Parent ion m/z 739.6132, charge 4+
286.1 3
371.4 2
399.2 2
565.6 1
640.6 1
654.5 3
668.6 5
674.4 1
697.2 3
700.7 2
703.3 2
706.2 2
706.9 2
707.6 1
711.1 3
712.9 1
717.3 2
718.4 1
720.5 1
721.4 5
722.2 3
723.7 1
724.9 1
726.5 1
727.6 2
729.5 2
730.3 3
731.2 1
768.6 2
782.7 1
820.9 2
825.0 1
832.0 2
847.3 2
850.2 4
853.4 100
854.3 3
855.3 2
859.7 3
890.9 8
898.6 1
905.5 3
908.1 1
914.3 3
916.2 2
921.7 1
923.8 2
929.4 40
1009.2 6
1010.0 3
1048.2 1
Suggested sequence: GLDIPNVAHVIQYDLPKEM(+15.99)DDYTHR (firm)
Modified residues: oxidation on M19 | Molecular formula: C130H199N35O42S | Calculated monoisotopic mass: 2954.4233 Da | Explained intensity: 63% | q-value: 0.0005 | From protein: Probable eukaryotic initiation factor 4A (Tb09.211.3510, Q38DF6) | Precursor neutral mass: 2954.424 Da
Marked peaks:
286.1 3 b_3
371.4 2 ?
399.2 2 ?
565.6 1 ?
640.6 1 ?
654.5 3 y_10 2+
668.6 5 ?
674.4 1 ?
697.2 3 ?
700.7 2 ?
703.3 2 ?
706.2 2 ?
706.9 2 ?
707.6 1 ?
711.1 3 ?
712.9 1 ?
717.3 2 ?
718.4 1 ?
720.5 1 ?
721.4 5 ?
722.2 3 ?
723.7 1 ?
724.9 1 ?
726.5 1 ?
727.6 2 ?
729.5 2 ?
730.3 3 ?
731.2 1 ?
768.6 2 ?
782.7 1 ?
820.9 2 y_20 3+
825.0 1 ?
832.0 2 ?
847.3 2 ?
850.2 4 y_13 2+
853.4 100 y_21 3+
854.3 3 ?
855.3 2 ?
859.7 3 ?
890.9 8 y_22 3+
898.6 1 ?
905.5 3 ?
908.1 1 ?
914.3 3 ?
916.2 2 ?
921.7 1 ?
923.8 2 ?
929.4 40 y_23 3+
1009.2 6 ?
1010.0 3 ?
1048.2 1 ?

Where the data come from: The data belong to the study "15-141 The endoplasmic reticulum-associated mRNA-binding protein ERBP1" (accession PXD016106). The sample comes from Trypanosoma brucei. The study characterises the Trypanosoma brucei ER-associated mRNA-binding protein ERBP1. Proteins co-purifying with TAP-tagged ERBP1 from bloodstream-form cells were identified by LC-MS in three independent experiments, with TAP-GFP cell lines as control. Tandem affinity purification of TAP-ERBP1 (IgG sepharose, TEV cleavage, calmodulin column, EGTA elution) from bloodstream-form T. brucei; co-purifying proteins analysed by LC-MS on an LTQ Orbitrap; label-free quantification. Sample details: material: bloodstream-form cells, affinity-purified protein complexes; extract: tandem affinity purification eluate. Peptides were produced with trypsin as the protease. The fragmentation method was CID, and the measurements were made on LTQ Orbitrap. The fragment scans are low resolution (about ±0.5 m/z).